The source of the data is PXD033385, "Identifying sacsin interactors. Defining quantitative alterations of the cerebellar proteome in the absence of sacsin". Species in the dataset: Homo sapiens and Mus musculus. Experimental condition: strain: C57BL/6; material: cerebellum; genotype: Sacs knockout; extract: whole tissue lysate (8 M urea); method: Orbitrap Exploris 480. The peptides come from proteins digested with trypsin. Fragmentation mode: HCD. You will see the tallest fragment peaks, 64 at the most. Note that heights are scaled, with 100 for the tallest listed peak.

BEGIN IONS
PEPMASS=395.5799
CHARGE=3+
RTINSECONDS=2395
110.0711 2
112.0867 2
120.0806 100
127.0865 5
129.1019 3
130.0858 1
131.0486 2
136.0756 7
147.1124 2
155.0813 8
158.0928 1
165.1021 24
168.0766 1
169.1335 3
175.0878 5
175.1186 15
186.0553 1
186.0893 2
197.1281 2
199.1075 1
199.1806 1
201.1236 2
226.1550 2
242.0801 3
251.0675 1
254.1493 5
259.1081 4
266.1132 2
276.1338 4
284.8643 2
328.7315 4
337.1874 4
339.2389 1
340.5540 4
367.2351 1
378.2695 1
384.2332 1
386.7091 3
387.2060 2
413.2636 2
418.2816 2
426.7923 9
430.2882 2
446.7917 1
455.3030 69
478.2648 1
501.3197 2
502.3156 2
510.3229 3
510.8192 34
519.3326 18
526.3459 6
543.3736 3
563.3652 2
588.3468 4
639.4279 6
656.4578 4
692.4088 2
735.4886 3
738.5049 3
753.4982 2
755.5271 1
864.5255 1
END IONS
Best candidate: FQGPVLLVRR
Match confidence: high, 99%
Precursor mass error: -0.9 ppm
Share of listed intensity explained: 77%
Protein: Phosphatidylserine lipase ABHD16A (Abhd16a, Q9Z1Q2)
Order taken from the database: V8-R9
Explained peaks:
112.0867  immonium R-NH3
120.0806  immonium F
127.0865  int GP-CO
155.0813  int GP
158.0928  y1-NH3
169.1335  int PV-CO
175.1186  y1
186.0893  int QG
197.1281  int PV
254.1493  int GPV
259.1081  b2-NH3
276.1338  b2
284.8643  y7+++
328.7315  y5++
367.2351  int GPVL
378.2695  y6++
413.2636  y3-NH3
418.2816  y7-NH3++
426.7923  y7++
430.2882  y3
446.7917  y8-NH3++
455.3030  y8++
510.8192  y9-NH3++
519.3326  y9++
526.3459  y4-NH3
543.3736  y4
639.4279  y5-NH3
656.4578  y5
738.5049  y6-NH3
755.5271  y6